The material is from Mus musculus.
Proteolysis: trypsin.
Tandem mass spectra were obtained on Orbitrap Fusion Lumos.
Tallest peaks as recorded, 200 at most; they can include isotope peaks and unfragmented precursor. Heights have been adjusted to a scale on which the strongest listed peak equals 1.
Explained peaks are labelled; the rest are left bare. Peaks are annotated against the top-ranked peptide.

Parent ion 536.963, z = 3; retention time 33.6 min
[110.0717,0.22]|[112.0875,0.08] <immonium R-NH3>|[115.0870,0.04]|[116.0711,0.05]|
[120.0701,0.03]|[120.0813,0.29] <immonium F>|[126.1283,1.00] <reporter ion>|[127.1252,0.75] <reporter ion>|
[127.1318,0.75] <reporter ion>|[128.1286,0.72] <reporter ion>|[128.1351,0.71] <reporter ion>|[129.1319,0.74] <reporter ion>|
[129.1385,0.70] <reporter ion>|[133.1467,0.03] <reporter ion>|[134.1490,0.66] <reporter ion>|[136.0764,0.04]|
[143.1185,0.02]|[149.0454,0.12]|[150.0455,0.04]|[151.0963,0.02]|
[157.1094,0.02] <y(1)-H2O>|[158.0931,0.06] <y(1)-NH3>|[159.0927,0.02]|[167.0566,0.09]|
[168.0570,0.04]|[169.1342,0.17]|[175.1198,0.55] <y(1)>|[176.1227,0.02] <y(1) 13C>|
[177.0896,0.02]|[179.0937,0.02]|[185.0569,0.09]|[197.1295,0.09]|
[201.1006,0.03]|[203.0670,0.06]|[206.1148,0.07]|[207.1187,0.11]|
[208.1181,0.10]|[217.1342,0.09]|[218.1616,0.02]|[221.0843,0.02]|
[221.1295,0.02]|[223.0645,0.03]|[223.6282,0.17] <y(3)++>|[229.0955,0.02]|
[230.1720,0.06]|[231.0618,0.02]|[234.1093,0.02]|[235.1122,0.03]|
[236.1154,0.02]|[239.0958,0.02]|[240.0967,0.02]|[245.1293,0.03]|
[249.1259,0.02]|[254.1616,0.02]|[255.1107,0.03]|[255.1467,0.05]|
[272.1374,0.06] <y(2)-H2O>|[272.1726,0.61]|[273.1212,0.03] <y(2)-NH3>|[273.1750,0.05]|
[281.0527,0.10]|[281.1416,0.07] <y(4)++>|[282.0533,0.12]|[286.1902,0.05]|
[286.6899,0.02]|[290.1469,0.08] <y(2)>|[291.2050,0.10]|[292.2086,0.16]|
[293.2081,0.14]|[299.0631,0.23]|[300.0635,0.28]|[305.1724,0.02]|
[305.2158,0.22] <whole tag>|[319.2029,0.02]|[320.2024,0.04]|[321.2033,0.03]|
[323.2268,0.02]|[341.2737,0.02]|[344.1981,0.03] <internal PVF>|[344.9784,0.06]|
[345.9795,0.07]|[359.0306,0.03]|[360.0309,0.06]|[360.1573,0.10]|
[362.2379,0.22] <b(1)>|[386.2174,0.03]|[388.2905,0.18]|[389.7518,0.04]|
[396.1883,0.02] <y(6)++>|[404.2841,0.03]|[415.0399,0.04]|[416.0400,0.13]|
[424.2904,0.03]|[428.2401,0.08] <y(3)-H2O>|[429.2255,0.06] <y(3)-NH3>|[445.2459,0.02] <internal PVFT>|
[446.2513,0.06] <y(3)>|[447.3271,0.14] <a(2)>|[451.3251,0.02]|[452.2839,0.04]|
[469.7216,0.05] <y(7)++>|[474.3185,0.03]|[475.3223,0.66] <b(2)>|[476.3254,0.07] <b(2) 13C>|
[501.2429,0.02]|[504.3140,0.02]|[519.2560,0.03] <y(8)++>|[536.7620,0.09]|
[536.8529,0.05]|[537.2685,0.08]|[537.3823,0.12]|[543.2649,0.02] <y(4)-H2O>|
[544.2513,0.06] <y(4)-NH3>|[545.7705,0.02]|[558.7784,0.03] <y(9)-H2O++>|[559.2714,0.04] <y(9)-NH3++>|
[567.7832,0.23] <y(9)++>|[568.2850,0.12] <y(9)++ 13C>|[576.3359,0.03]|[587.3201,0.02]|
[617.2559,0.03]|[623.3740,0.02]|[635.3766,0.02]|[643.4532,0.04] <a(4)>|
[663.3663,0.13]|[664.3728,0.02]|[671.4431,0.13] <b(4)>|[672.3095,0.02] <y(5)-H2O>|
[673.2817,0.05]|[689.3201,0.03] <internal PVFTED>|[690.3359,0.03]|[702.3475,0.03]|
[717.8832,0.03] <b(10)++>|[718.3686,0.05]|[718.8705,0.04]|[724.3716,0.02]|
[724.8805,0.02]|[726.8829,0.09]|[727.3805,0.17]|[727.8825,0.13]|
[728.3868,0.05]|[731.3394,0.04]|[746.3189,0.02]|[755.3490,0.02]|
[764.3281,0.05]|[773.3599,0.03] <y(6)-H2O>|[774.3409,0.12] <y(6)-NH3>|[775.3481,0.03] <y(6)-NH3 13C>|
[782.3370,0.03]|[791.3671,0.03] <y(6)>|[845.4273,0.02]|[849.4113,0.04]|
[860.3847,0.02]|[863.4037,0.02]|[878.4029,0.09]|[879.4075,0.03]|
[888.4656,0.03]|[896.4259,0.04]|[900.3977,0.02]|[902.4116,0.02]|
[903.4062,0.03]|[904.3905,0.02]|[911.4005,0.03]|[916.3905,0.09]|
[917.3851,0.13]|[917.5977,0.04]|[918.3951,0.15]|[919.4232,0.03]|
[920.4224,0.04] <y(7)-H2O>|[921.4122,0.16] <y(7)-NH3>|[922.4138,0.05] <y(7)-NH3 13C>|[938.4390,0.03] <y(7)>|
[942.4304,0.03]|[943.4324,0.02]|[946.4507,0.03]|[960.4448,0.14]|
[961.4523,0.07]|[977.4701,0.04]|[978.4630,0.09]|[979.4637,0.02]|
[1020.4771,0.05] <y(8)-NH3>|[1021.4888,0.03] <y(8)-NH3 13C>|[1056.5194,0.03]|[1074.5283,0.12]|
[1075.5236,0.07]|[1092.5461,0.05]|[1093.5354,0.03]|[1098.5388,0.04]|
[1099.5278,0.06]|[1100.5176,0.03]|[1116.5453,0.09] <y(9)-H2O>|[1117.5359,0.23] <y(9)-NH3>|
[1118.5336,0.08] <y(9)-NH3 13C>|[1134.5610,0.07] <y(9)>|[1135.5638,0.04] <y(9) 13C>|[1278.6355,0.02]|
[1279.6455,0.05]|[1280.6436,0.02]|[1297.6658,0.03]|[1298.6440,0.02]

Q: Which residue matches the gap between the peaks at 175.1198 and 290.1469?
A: For a gap of 115.0271, the match is aspartate (D), with residue mass 115.0269.

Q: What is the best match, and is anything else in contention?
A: (+304.21)-GIPVFTEDRDR, probability 99%

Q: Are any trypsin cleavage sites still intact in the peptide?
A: Total missed: 1 (after R9).

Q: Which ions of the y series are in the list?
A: y1, y2, y3, y4, y6, y7, y8 and y9.

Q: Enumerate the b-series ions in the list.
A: b1, b2, b4 and b10.